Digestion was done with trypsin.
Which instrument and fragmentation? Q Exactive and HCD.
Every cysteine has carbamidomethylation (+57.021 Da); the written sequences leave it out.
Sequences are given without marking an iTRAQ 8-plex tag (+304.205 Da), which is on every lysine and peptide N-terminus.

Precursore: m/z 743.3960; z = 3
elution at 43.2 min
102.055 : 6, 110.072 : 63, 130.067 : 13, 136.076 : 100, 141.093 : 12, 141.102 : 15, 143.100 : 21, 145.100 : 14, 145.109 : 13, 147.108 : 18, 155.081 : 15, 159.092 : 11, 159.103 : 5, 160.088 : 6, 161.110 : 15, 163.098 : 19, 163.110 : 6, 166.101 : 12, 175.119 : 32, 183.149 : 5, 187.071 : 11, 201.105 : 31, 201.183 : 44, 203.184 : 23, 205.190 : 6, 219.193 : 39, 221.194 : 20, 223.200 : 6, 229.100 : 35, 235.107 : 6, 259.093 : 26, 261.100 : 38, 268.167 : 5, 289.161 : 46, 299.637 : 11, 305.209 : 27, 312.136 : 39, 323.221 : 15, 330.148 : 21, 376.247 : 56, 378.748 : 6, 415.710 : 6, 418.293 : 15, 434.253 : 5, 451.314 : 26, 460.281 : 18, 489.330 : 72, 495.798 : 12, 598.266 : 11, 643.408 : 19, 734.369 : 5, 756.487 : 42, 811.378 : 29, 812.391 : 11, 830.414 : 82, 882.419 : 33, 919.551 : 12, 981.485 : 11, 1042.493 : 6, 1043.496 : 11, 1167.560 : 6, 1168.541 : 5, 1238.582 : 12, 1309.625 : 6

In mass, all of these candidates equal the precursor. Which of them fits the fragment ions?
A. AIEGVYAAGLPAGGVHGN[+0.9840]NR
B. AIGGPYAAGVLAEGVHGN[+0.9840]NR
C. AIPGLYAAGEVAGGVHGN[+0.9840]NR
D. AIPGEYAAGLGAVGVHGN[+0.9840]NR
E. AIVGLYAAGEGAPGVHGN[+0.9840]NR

The answer is C. Matched b and y ions per candidate: 8 for A, 6 for B, 15 for C, 8 for D and 6 for E.

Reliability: 95%
Ions assigned:
  136.076 Imm-Y
  489.330 b2
  110.072 Imm-H
  376.247 b1
  289.161 y2
  756.487 b5
  882.419 y9
  175.119 y1
  811.378 y8
  643.408 b4
  155.081 int PG
  1238.582 y13
  919.551 b6
  299.637 y5^2+
  981.485 y10
  598.266 y5
  187.071 int GE
  235.107 int YA
  1167.560 y12
  1309.625 y14
  102.055 Imm-E
  268.167 int IPG